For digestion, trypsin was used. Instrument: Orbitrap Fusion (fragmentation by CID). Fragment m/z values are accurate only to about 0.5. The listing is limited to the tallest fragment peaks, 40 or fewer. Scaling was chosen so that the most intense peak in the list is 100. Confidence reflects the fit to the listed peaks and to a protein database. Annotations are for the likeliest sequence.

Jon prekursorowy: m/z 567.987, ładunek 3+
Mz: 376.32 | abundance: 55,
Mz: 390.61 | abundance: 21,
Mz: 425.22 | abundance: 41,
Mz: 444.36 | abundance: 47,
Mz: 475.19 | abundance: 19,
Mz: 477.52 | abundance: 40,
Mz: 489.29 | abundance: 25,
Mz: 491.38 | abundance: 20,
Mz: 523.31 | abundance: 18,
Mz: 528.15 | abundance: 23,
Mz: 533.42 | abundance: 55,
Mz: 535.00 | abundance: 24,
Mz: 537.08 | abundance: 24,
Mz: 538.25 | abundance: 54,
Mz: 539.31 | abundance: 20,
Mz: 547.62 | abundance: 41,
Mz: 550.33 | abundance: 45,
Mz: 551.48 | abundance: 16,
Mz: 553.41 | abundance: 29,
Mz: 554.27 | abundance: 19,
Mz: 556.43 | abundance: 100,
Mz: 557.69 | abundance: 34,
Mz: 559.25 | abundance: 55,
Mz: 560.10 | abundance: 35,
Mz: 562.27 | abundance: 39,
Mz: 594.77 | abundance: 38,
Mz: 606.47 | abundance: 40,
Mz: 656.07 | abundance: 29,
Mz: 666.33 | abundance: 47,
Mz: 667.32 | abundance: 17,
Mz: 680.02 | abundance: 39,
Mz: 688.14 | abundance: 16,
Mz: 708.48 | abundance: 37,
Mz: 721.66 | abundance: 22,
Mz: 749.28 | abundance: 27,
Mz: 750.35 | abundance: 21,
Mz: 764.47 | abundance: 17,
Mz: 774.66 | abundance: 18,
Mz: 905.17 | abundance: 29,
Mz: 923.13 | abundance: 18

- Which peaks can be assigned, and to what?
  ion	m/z
y3 +HLR	425.22
y4 +I	538.25
y5 +Q	666.33
y8^2 +SSL	477.52
y9^2 +D	535.00
b3 +[TMT6plex]-VFG	533.42
b5 +TD	749.28
b12^2	764.47
y10^3 or y6^2	390.61
parent-H2O^3	562.27
y4 isotope	539.31
y5 isotope	667.32

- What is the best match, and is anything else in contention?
  [TMT6plex]-VFGTDSSLQIHLR - 0.99